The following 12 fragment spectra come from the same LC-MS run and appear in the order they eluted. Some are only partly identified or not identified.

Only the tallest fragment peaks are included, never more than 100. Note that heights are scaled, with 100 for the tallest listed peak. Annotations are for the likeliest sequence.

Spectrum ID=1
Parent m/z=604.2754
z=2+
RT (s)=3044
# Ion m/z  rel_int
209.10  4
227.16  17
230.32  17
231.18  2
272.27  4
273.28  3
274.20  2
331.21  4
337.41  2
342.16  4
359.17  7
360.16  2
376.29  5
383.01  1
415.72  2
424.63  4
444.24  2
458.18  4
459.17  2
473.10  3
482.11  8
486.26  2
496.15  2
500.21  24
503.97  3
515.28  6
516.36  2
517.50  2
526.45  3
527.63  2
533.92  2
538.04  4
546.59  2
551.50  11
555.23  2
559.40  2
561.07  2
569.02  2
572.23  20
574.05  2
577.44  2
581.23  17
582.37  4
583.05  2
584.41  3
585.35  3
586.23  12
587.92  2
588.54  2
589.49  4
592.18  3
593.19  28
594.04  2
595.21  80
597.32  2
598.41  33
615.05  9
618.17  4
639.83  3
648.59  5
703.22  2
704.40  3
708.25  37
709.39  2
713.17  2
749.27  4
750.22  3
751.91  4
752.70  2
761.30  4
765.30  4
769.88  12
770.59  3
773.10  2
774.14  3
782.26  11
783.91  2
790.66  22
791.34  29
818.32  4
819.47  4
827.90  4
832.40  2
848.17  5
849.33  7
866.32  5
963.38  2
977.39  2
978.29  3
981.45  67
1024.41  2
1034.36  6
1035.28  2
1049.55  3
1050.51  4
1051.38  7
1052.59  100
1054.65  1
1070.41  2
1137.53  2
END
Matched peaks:
mz,ion
227.16,y2 +AH
342.16,y3 +D
500.21,y5 +GT
615.05,y6 +D
331.21,b1 +[TMT6plex]-T
593.19,b3 +FD
708.25,b4 +D
765.30,b5 +G
866.32,b6 +T
981.45,b7 +D
1052.59,b8 +A
209.10,y2-H2O
482.11,y5-H2O
597.32,y6-H2O
963.38,b7-H2O
1034.36,b8-H2O
595.21,prec-H2O 2+
594.04,b3 13C
709.39,b4 13C
1035.28,b8-H2O 13C
Plausible peptides:
* [TMT6plex]-TFDDGTDAH (confident)
Chemical formula: C48[13C]4H75N12[15N]O20 | Theoretical neutral mass: 1206.5356 Da | Source protein: 60S ribosomal protein RL27 (PAPYR_1098, A0ABQ8UVH3) | Organism: Paratrimastix pyriformis | Stretches of unproven order: F2-D3

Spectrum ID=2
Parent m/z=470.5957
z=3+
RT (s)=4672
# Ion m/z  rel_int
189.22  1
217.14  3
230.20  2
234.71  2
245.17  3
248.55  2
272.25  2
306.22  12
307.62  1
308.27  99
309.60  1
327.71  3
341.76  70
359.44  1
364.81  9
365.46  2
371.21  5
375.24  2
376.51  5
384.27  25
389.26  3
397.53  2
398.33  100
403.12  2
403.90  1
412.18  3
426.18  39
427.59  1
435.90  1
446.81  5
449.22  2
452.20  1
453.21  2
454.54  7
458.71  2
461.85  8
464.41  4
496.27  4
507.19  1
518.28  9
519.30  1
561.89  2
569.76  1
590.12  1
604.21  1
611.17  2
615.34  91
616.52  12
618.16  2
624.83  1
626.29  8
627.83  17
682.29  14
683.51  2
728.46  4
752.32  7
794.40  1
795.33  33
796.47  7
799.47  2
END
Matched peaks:
mz,ion
272.25,y2 +PR
371.21,y3 +V
518.28,y4 +F
615.34,y5 +P
308.27,y5 2+
728.46,y6 +L
364.81,y6 2+
496.27,b2 +[TMT6plex]-EH
306.22,b3 2+ +D
682.29,b4 +A
341.76,b4 2+
795.33,b5 +L
398.33,b5 2+
446.81,b6 2+ +P
389.26,b5-H2O 2+
519.30,y4 13C
616.52,y5 13C
796.47,b5 13C
Plausible peptides:
* [TMT6plex]-EHDALPFVPR (confident)
Chemical formula: C62[13C]4H101N16[15N]O17 | Theoretical neutral mass: 1408.7666 Da | Source protein: Guanine nucleotide-binding protein (PAPYR_234, A0ABQ8UVT2) | Organism: Paratrimastix pyriformis | Stretches of unproven order: E1-H2, P9-R10

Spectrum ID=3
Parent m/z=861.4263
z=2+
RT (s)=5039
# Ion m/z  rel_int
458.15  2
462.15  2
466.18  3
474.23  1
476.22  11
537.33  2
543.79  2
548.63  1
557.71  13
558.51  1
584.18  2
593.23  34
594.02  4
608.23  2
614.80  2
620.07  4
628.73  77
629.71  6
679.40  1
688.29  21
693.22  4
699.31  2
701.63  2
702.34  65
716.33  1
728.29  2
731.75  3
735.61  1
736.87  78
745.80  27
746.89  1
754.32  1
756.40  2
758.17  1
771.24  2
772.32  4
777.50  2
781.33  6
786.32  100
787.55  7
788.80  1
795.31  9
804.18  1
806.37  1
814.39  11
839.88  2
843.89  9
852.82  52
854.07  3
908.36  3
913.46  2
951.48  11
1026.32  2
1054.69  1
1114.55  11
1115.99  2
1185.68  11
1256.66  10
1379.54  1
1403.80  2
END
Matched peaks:
mz,ion
466.18,y4
537.33,y5 +A
608.23,y6 +A
771.24,y7 +Y
908.36,y8 +H
699.31,b4
814.39,b5 +D
951.48,b6 +H
476.22,b6 2+
1114.55,b7 +Y
557.71,b7 2+
1185.68,b8 +A
593.23,b8 2+
1256.66,b9 +A
628.73,b9 2+
1403.80,b10 +F
702.34,b10 2+
745.80,b11 2+ +S
795.31,b12 2+ +V
736.87,b11-H2O 2+
852.82,prec-H2O 2+
Plausible peptides:
* [TMT6plex]-INNQDHYAAFSVN (confident)
Chemical formula: C73[13C]4H113N20[15N]O24 | Theoretical neutral mass: 1720.8372 Da | Source protein: Membrane-associated protein (PAPYR_1043, A0ABQ8UVC9) | Organism: Paratrimastix pyriformis | Stretches of unproven order: I1-Q4

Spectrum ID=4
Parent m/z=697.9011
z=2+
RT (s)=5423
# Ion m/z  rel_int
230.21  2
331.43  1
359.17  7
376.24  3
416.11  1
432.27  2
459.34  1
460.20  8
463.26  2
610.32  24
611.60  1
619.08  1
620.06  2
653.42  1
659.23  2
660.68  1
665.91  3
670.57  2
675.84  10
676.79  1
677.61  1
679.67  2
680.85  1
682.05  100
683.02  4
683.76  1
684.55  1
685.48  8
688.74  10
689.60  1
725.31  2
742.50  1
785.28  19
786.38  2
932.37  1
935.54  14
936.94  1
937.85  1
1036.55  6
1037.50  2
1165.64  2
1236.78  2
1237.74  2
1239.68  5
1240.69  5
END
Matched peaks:
mz,ion
376.24,y1 +K[TMT6plex]
463.26,y2 +S
610.32,y3 +F
725.31,y4 +D
935.54,y6 +PI
1036.55,y7 +T
460.20,b2 +[TMT6plex]-ET
785.28,b5 +PID
432.27,a2
688.74,prec-H2O 2+
786.38,b5 13C
1037.50,y7 13C
Plausible peptides:
* [TMT6plex]-ETPIDFSK[TMT6plex] (confident)
Chemical formula: C58[13C]8H105N11[15N]2O19 | Theoretical neutral mass: 1393.7859 Da | Source protein: Narbonolide/10-deoxymethynolide synthase PikA1 (PAPYR_8948, A0ABQ8U9J5) | Organism: Paratrimastix pyriformis | Stretches of unproven order: P3-I4

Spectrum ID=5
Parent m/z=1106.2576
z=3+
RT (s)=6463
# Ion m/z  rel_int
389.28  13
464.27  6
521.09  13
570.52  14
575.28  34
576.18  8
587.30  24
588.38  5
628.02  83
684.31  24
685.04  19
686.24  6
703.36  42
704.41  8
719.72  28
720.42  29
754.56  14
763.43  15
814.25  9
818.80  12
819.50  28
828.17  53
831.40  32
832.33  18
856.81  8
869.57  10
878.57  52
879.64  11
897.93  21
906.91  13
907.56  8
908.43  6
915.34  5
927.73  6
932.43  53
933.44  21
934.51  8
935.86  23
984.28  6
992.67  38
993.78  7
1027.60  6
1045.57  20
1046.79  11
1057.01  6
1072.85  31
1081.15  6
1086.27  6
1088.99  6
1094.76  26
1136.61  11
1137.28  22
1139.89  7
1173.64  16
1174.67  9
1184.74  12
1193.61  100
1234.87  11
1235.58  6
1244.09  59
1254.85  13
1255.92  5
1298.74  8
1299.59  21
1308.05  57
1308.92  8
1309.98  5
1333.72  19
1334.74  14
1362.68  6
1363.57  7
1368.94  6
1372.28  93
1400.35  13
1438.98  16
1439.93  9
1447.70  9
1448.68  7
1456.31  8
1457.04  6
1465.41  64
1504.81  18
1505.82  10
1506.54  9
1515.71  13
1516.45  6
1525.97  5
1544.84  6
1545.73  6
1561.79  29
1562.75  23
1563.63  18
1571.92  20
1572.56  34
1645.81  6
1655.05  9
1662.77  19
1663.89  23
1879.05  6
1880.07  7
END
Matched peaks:
mz,ion
389.28,y3 +TIR
575.28,y5 +GE
703.36,y6 +Q
831.40,y7 +Q
932.43,y8 +T
1045.57,y9 +L
1173.64,y10 +Q
1333.72,y11 +C[Carbamidomethyl]
1447.70,y12 +N
1504.81,y13 +G
1561.79,y14 +G
1662.77,y15 +T
1879.05,y17 +SE
587.30,b1 +[TMT6plex]-K[TMT6plex]
927.73,b5
464.27,b5 2+
521.09,b6 2+ +I
1139.89,b7 +V
570.52,b7 2+
1254.85,b8 +D
628.02,b8 2+
1438.98,b10 +LA
1525.97,b11 +S
763.43,b11 2+
1655.05,b12 +E
828.17,b12 2+
878.57,b13 2+ +T
906.91,b14 2+ +G
935.86,b15 2+ +G
992.67,b16 2+ +N
1072.85,b17 2+ +C[Carbamidomethyl]
1136.61,b18 2+ +Q
1193.61,b19 2+ +L
1244.09,b20 2+ +T
1308.05,b21 2+ +Q
1400.35,b23 2+ +QG
1515.71,b25 2+ +ET
1571.92,b26 2+ +I
915.34,y8-NH3
1027.60,y9-H2O
1645.81,y15-NH3
869.57,b13-H2O 2+
1234.87,b20-H2O 2+
1298.74,b21-H2O 2+
1362.68,b22-H2O 2+
684.31,b2 or b9 2+
576.18,y5 13C
588.38,b1 13C
704.41,y6 13C
832.33,y7 13C
933.44,y8 13C
1174.67,y10 13C
1255.92,b8 13C
1334.74,y11 13C
1439.93,b10 13C
1448.68,y12 13C
1505.82,y13 13C
1562.75,y14 13C
1663.89,y15 13C
1880.07,y17 13C
Plausible peptides:
* [TMT6plex]-K[TMT6plex]PGSVIVDLASETGGNC[Carbamidomethyl]QLTQQGETIR (confident)
Chemical formula: C134[13C]8H240N38[15N]2O48S | Theoretical neutral mass: 3315.7498 Da | Source protein: NAD(P) transhydrogenase, mitochondrial (PAPYR_8461, B0F474) | Organism: Paratrimastix pyriformis | Stretches of unproven order: P2-V5, L9-A10

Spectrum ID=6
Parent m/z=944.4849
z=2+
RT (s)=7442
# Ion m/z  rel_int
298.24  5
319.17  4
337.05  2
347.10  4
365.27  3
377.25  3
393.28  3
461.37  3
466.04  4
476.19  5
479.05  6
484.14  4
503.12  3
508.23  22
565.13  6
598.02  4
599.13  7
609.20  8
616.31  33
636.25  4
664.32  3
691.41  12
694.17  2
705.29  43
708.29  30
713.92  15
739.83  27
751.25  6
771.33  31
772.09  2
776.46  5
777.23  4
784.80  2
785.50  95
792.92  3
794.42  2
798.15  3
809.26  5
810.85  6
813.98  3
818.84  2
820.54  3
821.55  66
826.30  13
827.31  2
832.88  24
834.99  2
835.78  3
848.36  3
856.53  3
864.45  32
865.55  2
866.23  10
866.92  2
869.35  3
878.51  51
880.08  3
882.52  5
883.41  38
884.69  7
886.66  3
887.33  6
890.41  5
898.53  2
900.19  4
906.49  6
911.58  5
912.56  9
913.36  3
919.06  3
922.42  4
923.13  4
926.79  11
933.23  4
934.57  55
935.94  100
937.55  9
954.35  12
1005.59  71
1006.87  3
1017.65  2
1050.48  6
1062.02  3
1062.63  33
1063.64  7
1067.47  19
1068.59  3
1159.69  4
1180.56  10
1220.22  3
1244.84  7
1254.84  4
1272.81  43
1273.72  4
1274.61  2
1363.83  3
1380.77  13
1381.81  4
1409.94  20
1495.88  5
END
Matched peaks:
mz,ion
319.17,y2 +WN
479.05,y3 +C[Carbamidomethyl]
616.31,y4 +H
826.30,y6 +PI
883.41,y7 +G
954.35,y8 +A
1067.47,y9 +I
1180.56,y10 +I
1380.77,y12 +TV
1495.88,y13 +D
393.28,b1 +[TMT6plex]-Y
508.23,b2 +D
609.20,b3 +T
708.29,b4 +V
821.55,b5 +I
934.57,b6 +I
1005.59,b7 +A
1062.63,b8 +G
1159.69,b9 +P
1272.81,b10 +I
1409.94,b11 +H
785.50,b12 2+ +C[Carbamidomethyl]
878.51,b13 2+ +W
937.55,y8-NH3
1050.48,y9-NH3
1254.84,b10-H2O
365.27,a1
906.49,a6
827.31,y6 13C
1063.64,b8 13C
1068.59,y9 13C
1273.72,b10 13C
Plausible peptides:
* [TMT6plex]-YDTVIIAGPIHC[Carbamidomethyl]WN (confident)
Chemical formula: C84[13C]4H131N20[15N]O23S | Theoretical neutral mass: 1886.9552 Da | Source protein: Flavodoxin-like domain-containing protein (PAPYR_5731, A0ABQ8UH26) | Organism: Paratrimastix pyriformis | Stretches of unproven order: none

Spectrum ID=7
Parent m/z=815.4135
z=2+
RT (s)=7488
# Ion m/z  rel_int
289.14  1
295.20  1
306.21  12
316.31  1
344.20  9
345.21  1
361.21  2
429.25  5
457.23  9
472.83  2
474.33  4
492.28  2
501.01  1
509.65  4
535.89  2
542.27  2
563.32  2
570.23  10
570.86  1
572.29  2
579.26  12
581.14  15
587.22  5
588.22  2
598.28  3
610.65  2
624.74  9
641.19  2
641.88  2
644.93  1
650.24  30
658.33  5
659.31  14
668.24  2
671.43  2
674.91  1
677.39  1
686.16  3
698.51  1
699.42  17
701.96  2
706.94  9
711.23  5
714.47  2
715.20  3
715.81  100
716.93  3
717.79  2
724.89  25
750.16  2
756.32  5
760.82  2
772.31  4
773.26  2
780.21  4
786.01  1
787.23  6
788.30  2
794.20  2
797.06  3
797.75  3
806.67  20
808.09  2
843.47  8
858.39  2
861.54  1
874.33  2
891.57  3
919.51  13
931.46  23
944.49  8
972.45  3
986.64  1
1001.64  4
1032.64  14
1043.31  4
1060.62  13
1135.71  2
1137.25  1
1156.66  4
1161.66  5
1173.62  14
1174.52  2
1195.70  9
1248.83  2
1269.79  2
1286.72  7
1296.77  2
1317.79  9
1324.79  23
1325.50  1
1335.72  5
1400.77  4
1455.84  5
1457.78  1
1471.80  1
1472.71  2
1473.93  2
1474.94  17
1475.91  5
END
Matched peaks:
mz,ion
686.16,y6
787.23,y7 +T
972.45,y9 +NA
1043.31,y10 +A
1156.66,y11 +I
1269.79,y12 +I
474.33,b2 +[TMT6plex]-MI
587.22,b3 +I
658.33,b4 +A
772.31,b5 +N
843.47,b6 +A
944.49,b7 +T
1001.64,b8 +G
1161.66,b9 +C[Carbamidomethyl]
1335.72,b11 +SS
668.24,y6-H2O
457.23,b2-NH3
1317.79,b11-H2O
806.67,prec-H2O 2+
588.22,b3 13C
773.26,b5 13C
788.30,y7 13C
Plausible peptides:
* [TMT6plex]-MIIANATGC[Carbamidomethyl]SSIY (fairly confident)
Chemical formula: C67[13C]4H117N16[15N]O22S2 | Theoretical neutral mass: 1628.8105 Da | Stretches of unproven order: I12-Y13

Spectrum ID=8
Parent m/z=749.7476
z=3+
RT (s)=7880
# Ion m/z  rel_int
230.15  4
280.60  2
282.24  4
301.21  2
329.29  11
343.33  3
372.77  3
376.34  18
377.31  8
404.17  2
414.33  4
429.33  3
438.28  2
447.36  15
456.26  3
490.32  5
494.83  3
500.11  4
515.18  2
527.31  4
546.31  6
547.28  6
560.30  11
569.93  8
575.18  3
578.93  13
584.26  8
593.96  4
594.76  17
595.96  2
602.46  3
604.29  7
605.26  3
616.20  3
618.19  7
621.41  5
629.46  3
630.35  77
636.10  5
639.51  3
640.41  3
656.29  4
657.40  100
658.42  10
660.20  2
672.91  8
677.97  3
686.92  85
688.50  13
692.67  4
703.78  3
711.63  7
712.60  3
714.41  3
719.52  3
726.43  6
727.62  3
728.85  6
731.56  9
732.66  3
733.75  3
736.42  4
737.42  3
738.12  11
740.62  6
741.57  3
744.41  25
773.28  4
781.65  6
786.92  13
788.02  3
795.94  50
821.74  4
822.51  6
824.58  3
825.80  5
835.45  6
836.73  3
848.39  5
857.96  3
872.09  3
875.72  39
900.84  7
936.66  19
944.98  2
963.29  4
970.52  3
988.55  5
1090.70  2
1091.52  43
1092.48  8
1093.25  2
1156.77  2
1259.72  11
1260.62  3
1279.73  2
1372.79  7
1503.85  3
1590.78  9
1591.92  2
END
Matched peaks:
mz,ion
376.34,y1 +K[TMT6plex]
447.36,y2 +A
560.30,y3 +L
657.40,y4 +P
329.29,y4 2+
744.41,y5 +S
875.72,y6 +M
988.55,y7 +I
1156.77,y9 +PA
578.93,y9 2+
688.50,b4
848.39,b5 +C[Carbamidomethyl]
1091.52,b7 +DQ
594.76,b8 2+ +P
1259.72,b9 +A
630.35,b9 2+
1372.79,b10 +I
686.92,b10 2+
1503.85,b11 +M
1590.78,b12 +S
795.94,b12 2+
936.66,b15 2+ +PLA
639.51,y4-H2O
569.93,y9-H2O 2+
786.92,b12-H2O 2+
547.28,a3
658.42,y4 13C
1092.48,b7 13C
1260.62,b9 13C
1591.92,b12 13C
Plausible peptides:
* [TMT6plex]-PTFIC[Carbamidomethyl]DQPAIMSPLAK[TMT6plex] (confident)
Chemical formula: C96[13C]8H169N21[15N]2O27S2 | Theoretical neutral mass: 2246.2209 Da | Source protein: Lysine--tRNA ligase (PAPYR_3512, A0ABQ8UMQ7) | Organism: Paratrimastix pyriformis | Stretches of unproven order: P1-I4, D6-Q7

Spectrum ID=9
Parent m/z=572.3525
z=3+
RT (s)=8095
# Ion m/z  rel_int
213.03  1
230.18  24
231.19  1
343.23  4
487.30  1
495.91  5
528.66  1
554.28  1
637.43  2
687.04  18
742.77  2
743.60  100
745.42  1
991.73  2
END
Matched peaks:
mz,ion
230.18,y2 +PN
991.73,b7
743.60,b13 2+
687.04,y14 2+ or b12 2+
Plausible peptides:
* [TMT6plex]-LLAHITIPAGGVLPN (fairly confident)
Chemical formula: C77[13C]4H136N19[15N]O20 | Theoretical neutral mass: 1714.0344 Da | Stretches of unproven order: L1-I7, P8-L13, P14-N15

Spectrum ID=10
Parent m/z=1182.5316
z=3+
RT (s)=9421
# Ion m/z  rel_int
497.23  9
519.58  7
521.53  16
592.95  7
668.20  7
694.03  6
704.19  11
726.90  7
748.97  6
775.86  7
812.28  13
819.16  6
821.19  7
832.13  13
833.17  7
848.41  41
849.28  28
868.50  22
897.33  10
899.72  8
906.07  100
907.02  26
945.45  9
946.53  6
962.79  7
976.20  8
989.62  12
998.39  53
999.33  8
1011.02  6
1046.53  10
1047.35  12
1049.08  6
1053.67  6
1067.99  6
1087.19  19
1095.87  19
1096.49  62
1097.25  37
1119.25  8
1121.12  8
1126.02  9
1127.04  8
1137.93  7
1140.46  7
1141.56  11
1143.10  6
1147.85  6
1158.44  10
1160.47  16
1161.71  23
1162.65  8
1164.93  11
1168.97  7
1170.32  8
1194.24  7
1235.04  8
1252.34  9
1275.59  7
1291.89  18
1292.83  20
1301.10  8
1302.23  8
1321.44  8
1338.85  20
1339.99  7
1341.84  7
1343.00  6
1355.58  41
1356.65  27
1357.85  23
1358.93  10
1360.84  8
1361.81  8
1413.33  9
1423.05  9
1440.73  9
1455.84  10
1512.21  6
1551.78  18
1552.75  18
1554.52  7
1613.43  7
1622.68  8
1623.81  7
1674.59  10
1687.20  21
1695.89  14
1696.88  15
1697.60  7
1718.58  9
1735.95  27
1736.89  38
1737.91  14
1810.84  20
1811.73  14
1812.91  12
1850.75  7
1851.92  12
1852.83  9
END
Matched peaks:
mz,ion
521.53,y4
945.45,y7 +NYF
1160.47,y9 +NT
1695.89,y14
848.41,y14 2+
1810.84,y15 +D
906.07,y15 2+
962.79,y16 2+ +I
998.39,y17 2+ +A
1096.49,y19 2+ +PV
1235.04,y21 2+ +DY
1355.58,b12
1551.78,b14 +PV
1622.68,b15 +A
812.28,b15 2+
1735.95,b16 +I
868.50,b16 2+
1850.75,b17 +D
1087.19,y19-H2O 2+
1119.25,b21-H2O 2+
1046.53,y8 or b20 2+
1356.65,b12 13C
1552.75,b14 13C
1623.81,b15 13C
1696.88,y14 13C
1811.73,y15 13C
Plausible peptides:
* EFVEAQGANMDYPVAIDPSGYMNTNYFQAFR (confident)
Chemical formula: C159H225N39O50S2 | Theoretical neutral mass: 3544.5704 Da | Source protein: Thiol-disulfide oxidoreductase ResA (PAPYR_6216, A0ABQ8UIR7) | Organism: Paratrimastix pyriformis | Stretches of unproven order: E1-M10, D11-Y12, P13-V14, P18-M22, N23-T24, N25-F27, Q28-R31

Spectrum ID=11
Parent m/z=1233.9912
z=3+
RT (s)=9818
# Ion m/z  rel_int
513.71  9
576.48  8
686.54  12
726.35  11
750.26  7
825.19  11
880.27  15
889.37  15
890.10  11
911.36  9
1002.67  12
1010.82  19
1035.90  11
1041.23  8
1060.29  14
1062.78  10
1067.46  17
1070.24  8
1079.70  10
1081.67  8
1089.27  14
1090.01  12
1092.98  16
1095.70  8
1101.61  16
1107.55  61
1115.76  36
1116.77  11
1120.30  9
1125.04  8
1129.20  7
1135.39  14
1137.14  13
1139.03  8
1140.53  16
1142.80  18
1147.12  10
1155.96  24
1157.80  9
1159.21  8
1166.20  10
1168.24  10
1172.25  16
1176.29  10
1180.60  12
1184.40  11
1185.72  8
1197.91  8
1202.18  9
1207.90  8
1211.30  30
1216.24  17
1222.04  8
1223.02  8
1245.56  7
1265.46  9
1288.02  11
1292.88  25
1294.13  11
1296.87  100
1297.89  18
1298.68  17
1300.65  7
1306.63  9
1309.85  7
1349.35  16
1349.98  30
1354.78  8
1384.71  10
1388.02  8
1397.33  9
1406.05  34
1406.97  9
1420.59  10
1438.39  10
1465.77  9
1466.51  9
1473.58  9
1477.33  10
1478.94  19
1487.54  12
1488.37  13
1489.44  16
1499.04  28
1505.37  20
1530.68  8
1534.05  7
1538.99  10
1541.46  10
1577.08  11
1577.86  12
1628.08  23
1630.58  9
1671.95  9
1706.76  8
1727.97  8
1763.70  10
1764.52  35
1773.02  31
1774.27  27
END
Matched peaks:
mz,ion
726.35,y7
889.37,y8 +Y
1002.67,y9 +I
1115.76,y10 +L
1140.53,y21 2+
1296.87,y24 2+ +SLL
1628.08,y29 2+
576.48,b3 +[TMT6plex]-QSM
1107.55,b7
1420.59,b10 +SLL
1292.88,b21 2+
1349.35,b22 2+ +L
1406.05,b23 2+ +I
1487.54,b24 2+ +Y
1116.77,y10 13C
Plausible peptides:
* [TMT6plex]-QSMQQC[Carbamidomethyl]DSLLRPLLGGQSLLELIYPAPTANR isolated at M+1 (leaning)
* [TMT6plex]-QSMQQC[Carbamidomethyl]DSLLRPLLGGQ[Deamidated]SLLELIYPAPTANR (doubtful)
The extra dalton could be deamidation or an isotope peak.
Source protein: Narbonolide/10-deoxymethynolide synthase PikA1 (PAPYR_8948, A0ABQ8U9J5) | Organism: Paratrimastix pyriformis

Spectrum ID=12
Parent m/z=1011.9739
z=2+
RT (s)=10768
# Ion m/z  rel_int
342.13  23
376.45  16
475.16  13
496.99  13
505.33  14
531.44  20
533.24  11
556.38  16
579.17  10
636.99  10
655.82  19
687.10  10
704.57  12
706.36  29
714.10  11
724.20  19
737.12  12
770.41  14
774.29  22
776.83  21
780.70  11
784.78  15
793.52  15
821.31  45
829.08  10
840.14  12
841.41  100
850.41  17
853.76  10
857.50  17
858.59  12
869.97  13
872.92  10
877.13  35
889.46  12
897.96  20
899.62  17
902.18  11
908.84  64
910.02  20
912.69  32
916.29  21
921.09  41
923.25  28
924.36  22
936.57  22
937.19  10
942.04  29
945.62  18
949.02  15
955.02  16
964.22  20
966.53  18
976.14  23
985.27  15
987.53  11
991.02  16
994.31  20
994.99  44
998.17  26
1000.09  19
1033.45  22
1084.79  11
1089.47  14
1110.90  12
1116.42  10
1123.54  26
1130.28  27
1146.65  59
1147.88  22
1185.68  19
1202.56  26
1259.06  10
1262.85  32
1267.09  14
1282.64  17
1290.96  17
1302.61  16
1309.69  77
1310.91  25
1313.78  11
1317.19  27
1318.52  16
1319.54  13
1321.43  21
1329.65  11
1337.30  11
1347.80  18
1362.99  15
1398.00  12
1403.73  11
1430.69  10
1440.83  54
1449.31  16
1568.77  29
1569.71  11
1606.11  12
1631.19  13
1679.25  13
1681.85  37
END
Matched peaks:
mz,ion
342.13,y2 +C[Carbamidomethyl]Y
1202.56,y9
1430.69,y11 +LD
706.36,b4
821.31,b5 +D
1033.45,b7 +PD
1146.65,b8 +L
1309.69,b9 +Y
1440.83,b10 +M
1568.77,b11 +Q
1681.85,b12 +L
793.52,a5
1569.71,b11 13C
Plausible peptides:
* [TMT6plex]-DTFLDPDLYMQLC[Carbamidomethyl]Y (confident)
Chemical formula: C89[13C]4H136N17[15N]O28S2 | Theoretical neutral mass: 2021.9317 Da | Source protein: DNA-directed RNA polymerase subunit (PAPYR_4329, A0ABQ8UK52) | Organism: Paratrimastix pyriformis | Stretches of unproven order: D1-F3, P6-D7, C13-Y14

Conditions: Sample source (organism): Paratrimastix pyriformis. Sample conditions: material: cells; tmt channels: differential centrifugation subcellular fractions (LOPIT). Digestion of the proteins employed trypsin. How were the spectra acquired? On Orbitrap Fusion, using CID. Low-resolution MS/MS; allow 0.5 m/z on fragment masses.